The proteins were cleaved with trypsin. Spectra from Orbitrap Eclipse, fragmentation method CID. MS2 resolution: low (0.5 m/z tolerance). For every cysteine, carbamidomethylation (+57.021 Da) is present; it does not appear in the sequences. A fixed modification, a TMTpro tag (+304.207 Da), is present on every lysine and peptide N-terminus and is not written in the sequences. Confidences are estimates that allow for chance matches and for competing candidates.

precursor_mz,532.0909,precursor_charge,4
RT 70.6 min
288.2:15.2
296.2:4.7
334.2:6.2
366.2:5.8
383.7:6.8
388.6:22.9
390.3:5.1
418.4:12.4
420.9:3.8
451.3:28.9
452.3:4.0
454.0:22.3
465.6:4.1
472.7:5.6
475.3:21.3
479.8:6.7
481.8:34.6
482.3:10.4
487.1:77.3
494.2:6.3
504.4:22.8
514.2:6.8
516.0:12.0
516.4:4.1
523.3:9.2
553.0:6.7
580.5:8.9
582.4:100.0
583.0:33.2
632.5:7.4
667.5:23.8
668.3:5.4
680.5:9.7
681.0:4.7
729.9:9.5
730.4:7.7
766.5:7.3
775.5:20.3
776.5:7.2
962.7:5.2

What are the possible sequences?
#1 DVLVKPVVSEK	very strong, 99%

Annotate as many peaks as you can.
334.2 y3 2+, 383.7 y4 2+, 451.3 y1, 452.3 y1 13C, 481.8 y6 2+, 580.5 y2, 582.4 b5 2+, 632.5 b3, 667.5 y3, 668.3 y3 13C, 680.5 b7 2+, 729.9 b8 2+, 766.5 y4, 962.7 y6

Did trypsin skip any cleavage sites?
Count: 0.

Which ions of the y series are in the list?
y1, y2, y3, y4 and y6.